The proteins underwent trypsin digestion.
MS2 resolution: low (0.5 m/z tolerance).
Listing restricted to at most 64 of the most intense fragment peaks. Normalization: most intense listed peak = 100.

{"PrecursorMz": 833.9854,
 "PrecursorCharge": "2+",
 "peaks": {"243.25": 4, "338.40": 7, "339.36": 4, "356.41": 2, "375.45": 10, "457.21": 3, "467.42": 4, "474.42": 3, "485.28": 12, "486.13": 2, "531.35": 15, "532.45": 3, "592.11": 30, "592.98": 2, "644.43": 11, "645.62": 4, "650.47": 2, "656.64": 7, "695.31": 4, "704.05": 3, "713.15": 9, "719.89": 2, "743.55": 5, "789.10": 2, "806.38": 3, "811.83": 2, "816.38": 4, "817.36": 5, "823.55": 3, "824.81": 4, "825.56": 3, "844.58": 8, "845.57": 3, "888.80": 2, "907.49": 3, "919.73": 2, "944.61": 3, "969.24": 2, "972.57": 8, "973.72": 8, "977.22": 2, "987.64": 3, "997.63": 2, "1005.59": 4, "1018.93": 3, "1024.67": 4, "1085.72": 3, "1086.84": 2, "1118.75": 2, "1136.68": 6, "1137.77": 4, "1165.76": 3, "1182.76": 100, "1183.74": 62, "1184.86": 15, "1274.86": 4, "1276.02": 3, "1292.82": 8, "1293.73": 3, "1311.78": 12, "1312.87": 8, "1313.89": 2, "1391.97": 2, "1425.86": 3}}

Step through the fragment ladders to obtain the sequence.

The neutral mass is 1665.956 Da for the 2+ precursor at m/z 833.9854.

y ladder, read from the C-terminal end, beginning with water plus a proton (19.018):
y? 375.45: +356.43 = a stretch that the mass alone does not identify
y? 474.42: +98.97 = V
y? 531.35: +56.93 = G
y? 644.43: +113.08 = L/I
y? 743.55: +99.12 = V
y? 844.58: +101.03 = T
y? 972.57: +127.99 = K/Q
y? 1085.72: +113.15 = L/I
y? 1182.76: +97.04 = P
y? 1311.78: +129.02 = E
Final y -> MH+: 355.18 = a stretch that the mass alone does not identify

Here is the b series, read from the N-terminus and starting from a proton (1.007):
b2 243.25: +242.24 = a gap that could be E + L/I, or K/Q + N
b4 485.28: +242.03 = a gap that could be E + L/I, or K/Q + N
b6 695.31: +210.03 = a gap that could be L/I + P
b7 823.55: +128.24 = K/Q
b? 1136.68: +313.13 = a stretch that the mass alone does not identify
b? 1292.82: +156.14 = a gap that could be R, or G + V
b? 1391.97: +99.15 = V
From the final b ion to the full peptide (MH+, water subtracted): 256.98 = a gap that could be A + W, or E + K/Q, or R + T

Given the precursor mass, the b ion at 243.25 and the y ion at 1311.78 break bonds that are 112.94 apart: L/I

Result: (242.24 Da)LEPL(K/Q)TVLGVV(256.98 Da), incomplete where a mass is shown. I and L are not distinguished.

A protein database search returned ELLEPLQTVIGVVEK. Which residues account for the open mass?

242.24: EL, 242.127 by calculation
256.98: EK, 257.138 by calculation
The whole peptide comes to 1665.955 Da, against 1665.956 measured.

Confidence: 99%
Fragment ions:
- y3, 375.45
- y4, 474.42
- y5, 531.35
- y6, 644.43
- y7, 743.55
- y8, 844.58
- y9, 972.57
- y10, 1085.72
- y11, 1182.76
- y11++, 592.11
- y12, 1311.78
- y13++, 713.15
- b2, 243.25
- b4, 485.28
- b6, 695.31
- b7, 823.55
- b10, 1136.68
- b12, 1292.82
- b13, 1391.97
- b4-H2O, 467.42
- b7-NH3, 806.38
- b8-NH3, 907.49
- b9-H2O, 1005.59
- b10-H2O, 1118.75
- b12-H2O, 1274.86
- b4 iso1, 486.13
- y5 iso1, 532.45
- y6 iso1, 645.62
- y8 iso1, 845.57
- y10 iso1, 1086.84
- b10 iso1, 1137.77
- y11 iso1, 1183.74
- b12-H2O iso1, 1276.02
- y12 iso1, 1312.87